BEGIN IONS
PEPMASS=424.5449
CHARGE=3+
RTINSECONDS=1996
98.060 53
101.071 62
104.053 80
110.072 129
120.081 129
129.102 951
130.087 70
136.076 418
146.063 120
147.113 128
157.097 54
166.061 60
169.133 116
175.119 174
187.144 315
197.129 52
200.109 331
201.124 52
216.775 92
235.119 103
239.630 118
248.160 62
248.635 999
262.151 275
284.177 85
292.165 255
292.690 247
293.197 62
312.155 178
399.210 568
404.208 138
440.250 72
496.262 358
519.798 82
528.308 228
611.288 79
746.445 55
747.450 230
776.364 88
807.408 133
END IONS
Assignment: (ac)-MYKPVDPHSR 0.99
Mods: acetylation on the N-terminus; Elemental formula: C56H86N16O16S; Theoretical neutral mass: 1270.6128 Da; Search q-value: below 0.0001; From protein: Double-stranded RNA-binding protein Staufen homolog 1 (Stau1, Q9Z108); Protein positions: 1-10; Organism: Mus musculus
Assigned peaks: {"y4(2+)": 248.635, "y3": 399.210, "Imm-Y": 136.076, "y4": 496.262, "y3(2+)": 200.109, "y2": 262.151, "int YK": 292.165, "int PVD": 312.155, "y1": 175.119, "y7(2+)": 404.208, "y7": 807.408, "Imm-H": 110.072, "a1": 146.063, "y4-H2O(2+)": 239.630, "int PV-CO": 169.133, "int PH": 235.119, "b6": 776.364, "Imm-M": 104.053, "y5": 611.288, "int KPVD": 440.250, "int PV": 197.129}

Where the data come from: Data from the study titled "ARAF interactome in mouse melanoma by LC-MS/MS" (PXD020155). Material from Mus musculus was analysed. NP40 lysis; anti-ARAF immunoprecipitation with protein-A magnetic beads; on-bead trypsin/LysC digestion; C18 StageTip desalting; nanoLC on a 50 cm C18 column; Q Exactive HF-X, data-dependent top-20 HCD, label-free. Sample conditions: strain: NRAS-mutated mouse melanoma cells; material: cultured melanoma cells; medium: HAM F-12 with 10% fetal bovine serum; extract: anti-ARAF immunoprecipitation, on-bead tryptic digest. The proteins had been digested by trypsin. MS/MS on Q Exactive HF-X, fragmentation by HCD.